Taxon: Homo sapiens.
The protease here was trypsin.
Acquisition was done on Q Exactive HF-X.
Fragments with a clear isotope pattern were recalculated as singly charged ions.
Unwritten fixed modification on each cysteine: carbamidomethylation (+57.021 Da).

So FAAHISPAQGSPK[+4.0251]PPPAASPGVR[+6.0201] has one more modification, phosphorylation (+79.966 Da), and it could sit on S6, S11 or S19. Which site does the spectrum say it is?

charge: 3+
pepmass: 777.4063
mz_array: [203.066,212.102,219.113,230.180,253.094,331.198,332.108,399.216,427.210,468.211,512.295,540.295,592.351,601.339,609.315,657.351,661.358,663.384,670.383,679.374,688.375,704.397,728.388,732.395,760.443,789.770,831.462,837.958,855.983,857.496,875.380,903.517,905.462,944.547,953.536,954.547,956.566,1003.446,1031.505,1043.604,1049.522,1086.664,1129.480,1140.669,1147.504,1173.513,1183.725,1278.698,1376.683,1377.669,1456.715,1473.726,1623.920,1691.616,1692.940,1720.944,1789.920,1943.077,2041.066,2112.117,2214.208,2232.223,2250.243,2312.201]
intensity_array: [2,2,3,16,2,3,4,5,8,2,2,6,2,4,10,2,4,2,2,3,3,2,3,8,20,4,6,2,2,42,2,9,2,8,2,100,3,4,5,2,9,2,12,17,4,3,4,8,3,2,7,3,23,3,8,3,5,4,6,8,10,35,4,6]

The observation of b8 at 875.380, b9 at 1003.446 and y17 at 1623.920 is consistent with S6 and inconsistent with S11. y9 at 857.496, y10 at 954.547 and y17 at 1623.920 can be matched with the modification on S6, but not with it on S19. Modified at S6: FAAHIS[+79.9663]PAQGSPK[+4.0251]PPPAASPGVR[+6.0201].

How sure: high, 99%
Peaks accounted for: 592.351 y6, 663.384 y7, 760.443 y8, 857.496 y9, 954.547 y10, 1086.664 y11, 1183.725 y12, 1623.920 y17, 2041.066 y20, 2112.117 y21, 728.388 y22^3+, 219.113 b2, 427.210 b4, 540.295 b5, 875.380 b8, 1003.446 b9, 1147.504 b11, 1376.683 b13, 1473.726 b14, 905.462 b18^2+, 1692.940 y18-H3PO4, 903.517 y19-H3PO4^2+, 1943.077 y20-H3PO4, 609.315 b6-H3PO4, 1049.522 b11-H3PO4, 1129.480 b11-H2O, 1278.698 b13-H3PO4, 1456.715 b14-NH3, 688.375 b14-H3PO4^2+, 399.216 a4, 230.180 int PK[+4.0251]